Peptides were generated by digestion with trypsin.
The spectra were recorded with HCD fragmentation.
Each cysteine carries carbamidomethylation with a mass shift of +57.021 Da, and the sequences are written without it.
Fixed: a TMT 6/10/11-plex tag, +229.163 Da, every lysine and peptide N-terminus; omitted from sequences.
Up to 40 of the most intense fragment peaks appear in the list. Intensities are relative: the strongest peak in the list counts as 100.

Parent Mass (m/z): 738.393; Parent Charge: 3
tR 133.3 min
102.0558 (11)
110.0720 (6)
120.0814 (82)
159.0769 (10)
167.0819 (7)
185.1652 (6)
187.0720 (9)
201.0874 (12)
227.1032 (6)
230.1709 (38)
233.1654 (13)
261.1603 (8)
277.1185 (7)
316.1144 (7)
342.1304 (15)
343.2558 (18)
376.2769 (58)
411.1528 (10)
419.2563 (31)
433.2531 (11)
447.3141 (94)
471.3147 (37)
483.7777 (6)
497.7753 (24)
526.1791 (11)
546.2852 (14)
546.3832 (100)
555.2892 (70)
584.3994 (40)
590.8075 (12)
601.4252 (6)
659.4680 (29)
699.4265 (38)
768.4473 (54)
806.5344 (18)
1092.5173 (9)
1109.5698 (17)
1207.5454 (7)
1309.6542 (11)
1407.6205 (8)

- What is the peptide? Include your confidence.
  1. LQLDS[Phospho]PEDAEFIVAK, probability 0.99

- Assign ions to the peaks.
  102.0558 → E immonium
120.0814 → F immonium
159.0769 → int(DA-CO)
187.0720 → int(DA)
201.0874 → int(AE)
227.1032 → int(PE)
230.1709 → cleaved tag
233.1654 → int(FI-CO)
261.1603 → int(FI)
277.1185 → int(EF)
316.1144 → int(EDA)
342.1304 → int(PED)
343.2558 → b(1)
376.2769 → y(1)
447.3141 → y(2)
471.3147 → b(2)
546.3832 → y(3)
584.3994 → b(3)
659.4680 → y(4)
699.4265 → b(4)
768.4473 → b(5)-H3PO4
806.5344 → y(5)
1092.5173 → b(7)
1109.5698 → b(8)-H3PO4
1207.5454 → b(8)
1309.6542 → b(10)-H3PO4
1407.6205 → b(10)